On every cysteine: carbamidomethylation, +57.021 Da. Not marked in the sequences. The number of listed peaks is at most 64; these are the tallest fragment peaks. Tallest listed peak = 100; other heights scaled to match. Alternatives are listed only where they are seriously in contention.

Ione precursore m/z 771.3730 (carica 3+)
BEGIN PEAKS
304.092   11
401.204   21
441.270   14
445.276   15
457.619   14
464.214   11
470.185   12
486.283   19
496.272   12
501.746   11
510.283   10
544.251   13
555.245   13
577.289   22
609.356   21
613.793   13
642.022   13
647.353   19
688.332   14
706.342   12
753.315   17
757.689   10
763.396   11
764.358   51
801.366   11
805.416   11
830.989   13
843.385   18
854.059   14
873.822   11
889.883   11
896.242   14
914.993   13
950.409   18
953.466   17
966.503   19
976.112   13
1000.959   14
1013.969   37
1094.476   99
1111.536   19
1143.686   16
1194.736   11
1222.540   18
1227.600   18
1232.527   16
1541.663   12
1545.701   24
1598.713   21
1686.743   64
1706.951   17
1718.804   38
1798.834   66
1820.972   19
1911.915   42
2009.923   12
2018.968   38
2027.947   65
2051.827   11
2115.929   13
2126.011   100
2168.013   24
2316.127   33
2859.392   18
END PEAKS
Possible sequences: {"SVVDLLSYNVQGSGETTYDHK": "99%"}
Modified residues: none; Theoretical neutral mass: 2311.0968 Da; Error: +0.2 ppm; Intensity explained: 40%; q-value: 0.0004; From protein: Apolipoprotein B-100 (APOB, P04114); Protein's organism: Homo sapiens; Observed mass: 2311.097 Da; Cleavage: one end was not made by the enzyme; Stretches of unproven order: S1-V2, Y8-V10, G12-S13, G14-E15, T16-K21
Assignments: y19 2126.011 | y10 1094.476 | y16 1798.834 | y6 764.358 | y17 1911.915 | y18++ 1013.969 | y14 1598.713 | b4 401.204 | b6-H2O 609.356 | y8 950.409 | y11 1222.540 | y15++ 843.385 | VDLL internal 441.270 | y4-H2O 544.251 | y18-NH3 2009.923 | b5-H2O 496.272 | SYNV internal 464.214

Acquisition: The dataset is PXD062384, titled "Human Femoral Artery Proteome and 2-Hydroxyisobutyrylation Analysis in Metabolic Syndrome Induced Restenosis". Taxonomy: Homo sapiens. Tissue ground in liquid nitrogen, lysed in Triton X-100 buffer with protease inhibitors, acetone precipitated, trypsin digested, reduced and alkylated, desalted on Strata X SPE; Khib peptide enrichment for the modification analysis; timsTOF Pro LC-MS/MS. Peptides were generated by digestion with trypsin. These spectra were measured on timsTOF Pro. Processing: isotope clusters collapsed and converted to charge 1; other peaks left as measured.